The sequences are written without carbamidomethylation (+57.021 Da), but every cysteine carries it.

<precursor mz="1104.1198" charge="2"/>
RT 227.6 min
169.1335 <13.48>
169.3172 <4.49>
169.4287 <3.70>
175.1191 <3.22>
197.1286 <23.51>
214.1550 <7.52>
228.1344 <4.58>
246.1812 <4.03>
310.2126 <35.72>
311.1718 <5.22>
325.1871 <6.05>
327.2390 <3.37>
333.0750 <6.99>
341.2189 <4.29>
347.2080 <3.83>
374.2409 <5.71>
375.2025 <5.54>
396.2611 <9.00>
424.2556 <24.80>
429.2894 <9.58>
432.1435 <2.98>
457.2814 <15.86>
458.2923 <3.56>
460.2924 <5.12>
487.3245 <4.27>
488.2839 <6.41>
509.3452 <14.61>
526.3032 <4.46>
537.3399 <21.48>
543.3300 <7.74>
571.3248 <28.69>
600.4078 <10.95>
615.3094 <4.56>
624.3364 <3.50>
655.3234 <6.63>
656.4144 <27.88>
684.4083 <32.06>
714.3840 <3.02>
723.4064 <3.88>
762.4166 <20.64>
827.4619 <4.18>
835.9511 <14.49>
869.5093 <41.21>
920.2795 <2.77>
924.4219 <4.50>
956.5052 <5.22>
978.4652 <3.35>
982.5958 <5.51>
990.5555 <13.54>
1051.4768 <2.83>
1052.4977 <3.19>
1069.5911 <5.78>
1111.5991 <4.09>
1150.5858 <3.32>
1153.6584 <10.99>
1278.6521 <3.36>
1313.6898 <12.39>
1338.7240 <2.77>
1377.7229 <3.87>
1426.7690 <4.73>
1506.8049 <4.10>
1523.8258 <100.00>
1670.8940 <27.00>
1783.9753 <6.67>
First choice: GGIPVLFPICGNLPGDLLQVK (0.99)
PTMs: only the fixed ones; Chemical formula: C102H167N25O27S; Monoisotopic mass: 2206.2184 Da; Mass error: +3.0 ppm; Cleavages seen: 15 of 20; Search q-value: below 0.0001; Precursor neutral mass: 2206.225 Da; Order not fixed by the main ion series: G1-I3, P14-D16, V20-K21
Ions assigned: y2 at 246.1812, y3 at 374.2409, y4 at 487.3245, y5 at 600.4078, y8 at 869.5093, y9 at 982.5958, y11 at 1153.6584, y12 at 1313.6898, y13 at 1426.7690, y14 at 1523.8258, y14²⁺ at 762.4166, y15 at 1670.8940, y15²⁺ at 835.9511, y16 at 1783.9753, y18²⁺ at 990.5555, b3 at 228.1344, b4 at 325.1871, b5 at 424.2556, b6 at 537.3399, b7 at 684.4083, b11 at 1111.5991, b13 at 1338.7240, y14-NH3 at 1506.8049, a5 at 396.2611, a6 at 509.3452, a7 at 656.4144, PV-CO internal at 169.1335, PV internal at 197.1286, IPV internal at 310.2126, LQV internal at 341.2189, PVLF internal at 457.2814, PGDLLQ internal at 624.3364, PICGNL internal at 655.3234

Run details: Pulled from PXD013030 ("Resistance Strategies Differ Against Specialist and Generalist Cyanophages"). Enzyme used for proteolysis: trypsin. For these measurements the instrument was Q Exactive and fragmentation was done by HCD.